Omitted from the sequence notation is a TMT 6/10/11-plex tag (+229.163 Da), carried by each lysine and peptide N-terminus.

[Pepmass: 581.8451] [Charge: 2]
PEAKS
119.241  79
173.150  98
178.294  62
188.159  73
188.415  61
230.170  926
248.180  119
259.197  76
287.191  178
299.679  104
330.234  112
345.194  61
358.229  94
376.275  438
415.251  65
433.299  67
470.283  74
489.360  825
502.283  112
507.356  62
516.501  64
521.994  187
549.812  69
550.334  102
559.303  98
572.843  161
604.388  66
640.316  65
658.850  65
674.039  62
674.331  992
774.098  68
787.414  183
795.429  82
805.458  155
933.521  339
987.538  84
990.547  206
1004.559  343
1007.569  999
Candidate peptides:
* GAGSGDLK [99%]
Elemental formula: C44[13C]8H89N11[15N]2O16; Monoisotopic mass: 1161.6759 Da; Matched intensity: 55%; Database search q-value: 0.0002; Measured neutral mass: 1161.676 Da
Annotated peaks: 376.275 (y1); 489.360 (y2); 604.388 (y3); 805.458 (y6); 287.191 (b1); 358.229 (b2); 415.251 (b3); 502.283 (b4); 559.303 (b5); 674.331 (b6); 787.414 (b7); 259.197 (a1); 330.234 (a2); 572.843 (parent-H2O++); 230.170 (tag ion)

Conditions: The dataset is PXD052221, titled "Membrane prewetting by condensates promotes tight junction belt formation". Species: Canis lupus familiaris. The peptides come from proteins digested with trypsin. Instrument: Orbitrap Fusion Lumos.